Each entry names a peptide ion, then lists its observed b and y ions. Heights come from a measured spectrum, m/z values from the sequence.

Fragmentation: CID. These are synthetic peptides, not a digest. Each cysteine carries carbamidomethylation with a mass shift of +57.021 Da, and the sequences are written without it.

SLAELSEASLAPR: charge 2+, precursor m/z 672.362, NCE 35
    201.1234(2) b2
    272.1605(63) b3
    307.6847(3) y6++
    343.2088(100) y3
    401.2031(6) b4
    456.2929(18) y4
    514.2871(14) b5
    543.3250(36) y5
    572.3038(7) y11++
    601.3192(8) b6
    614.3621(24) y6
    730.3618(8) b7
    743.4046(17) y7
    801.3989(21) b8
    830.4366(47) y8
    888.4309(11) b9
    943.5208(16) y9
    1001.5150(43) b10
    1072.5521(74) b11
    1143.6005(5) y11
    1169.6049(2) b12

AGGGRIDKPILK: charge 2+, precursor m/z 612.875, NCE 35
    243.1088(2) b4
    260.1969(12) y2
    314.1641(1) b7++
    357.2314(3) y6++
    373.2809(2) y3
    378.2116(2) b8++
    399.2099(7) b5
    413.7735(3) y7++
    426.7379(8) b9++
    470.3337(25) y4
    483.2800(19) b10++
    491.8240(4) y8++
    512.2939(11) b6
    520.3348(5) y9++
    539.8220(72) b11++
    548.8455(89) y10++
    577.3562(9) y11++
    598.4286(51) y5
    627.3209(100) b7
    713.4556(4) y6
    755.4158(42) b8
    826.5397(6) y7
    852.4686(2) b9
    965.5527(39) b10
    982.6407(2) y8
    1078.6367(20) b11
    1096.6837(5) y10

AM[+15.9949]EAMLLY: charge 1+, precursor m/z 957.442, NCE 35
    348.1224(2) b3
    419.1595(2) b4
    550.2000(6) b5
    610.3269(1) y5
    663.2841(30) b6
    739.3695(1) y6
    776.3681(100) b7

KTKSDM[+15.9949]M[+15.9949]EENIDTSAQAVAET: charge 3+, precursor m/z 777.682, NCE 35
    249.1081(1) y2
    320.1452(3) y3
    556.7336(3) b9++
    560.3038(2) b5
    613.7550(3) b10++
    618.3093(2) y6
    670.2971(19) b11++
    689.3464(7) y7
    707.3392(1) b6
    727.8105(14) b12++
    821.8504(5) b14++
    857.3690(6) b15++
    877.4261(4) y9
    921.3982(12) b16++
    956.9168(26) b17++
    992.4531(5) y10
    1006.4510(100) b18++
    1041.9696(70) b19++
    1106.4908(39) b20++

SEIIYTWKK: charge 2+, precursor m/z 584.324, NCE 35
    217.0819(44) b2
    275.2078(4) y2
    330.1660(51) b3
    419.7447(1) y6++
    443.2500(11) b4
    461.2871(15) y3
    476.2867(72) y7++
    511.2713(1) b8++
    540.8080(5) y8++
    562.3348(32) y4
    606.3134(3) b5
    707.3610(10) b6
    725.3981(100) y5
    838.4822(96) y6
    893.4404(7) b7
    951.5662(46) y7